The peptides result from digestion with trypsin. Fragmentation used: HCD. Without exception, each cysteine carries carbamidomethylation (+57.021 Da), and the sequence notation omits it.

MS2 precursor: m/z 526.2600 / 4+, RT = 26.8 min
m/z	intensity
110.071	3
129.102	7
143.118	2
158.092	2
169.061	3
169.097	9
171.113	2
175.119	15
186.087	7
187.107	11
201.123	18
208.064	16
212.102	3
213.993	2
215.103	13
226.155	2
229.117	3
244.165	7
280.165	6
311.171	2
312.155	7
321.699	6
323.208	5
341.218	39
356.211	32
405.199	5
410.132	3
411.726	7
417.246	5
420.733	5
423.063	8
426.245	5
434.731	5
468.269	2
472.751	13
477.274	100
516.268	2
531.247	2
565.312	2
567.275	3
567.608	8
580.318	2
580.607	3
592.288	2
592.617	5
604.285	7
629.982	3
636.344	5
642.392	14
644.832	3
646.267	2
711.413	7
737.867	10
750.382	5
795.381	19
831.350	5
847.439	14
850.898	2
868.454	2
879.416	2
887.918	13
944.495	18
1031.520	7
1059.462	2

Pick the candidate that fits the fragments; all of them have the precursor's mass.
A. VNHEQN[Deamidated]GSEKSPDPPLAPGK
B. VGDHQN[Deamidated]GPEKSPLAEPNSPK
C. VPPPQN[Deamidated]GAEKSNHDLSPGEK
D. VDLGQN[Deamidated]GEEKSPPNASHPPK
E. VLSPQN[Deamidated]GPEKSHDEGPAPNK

D, namely VDLGQN[Deamidated]GEEKSPPNASHPPK.

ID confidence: 98%
Labelled peaks: y2 at 244.165 | y3 at 341.218 | y3 2+ at 171.113 | y5 at 565.312 | y6 at 636.344 | y7 at 750.382 | y8 at 847.439 | y9 at 944.495 | y9 2+ at 472.751 | y10 at 1031.520 | y10 2+ at 516.268 | y11 2+ at 580.318 | y12 2+ at 644.832 | y14 2+ at 737.867 | y15 2+ at 795.381 | y17 2+ at 887.918 | y17 3+ at 592.288 | y18 3+ at 629.982 | b2 at 215.103 | y1-H2O at 129.102 | y2-H2O at 226.155 | y3-H2O at 323.208 | y16-NH3 2+ at 850.898 | y17-NH3 2+ at 879.416 | a2 at 187.107 | internal PPNASH at 604.285 | imm H at 110.071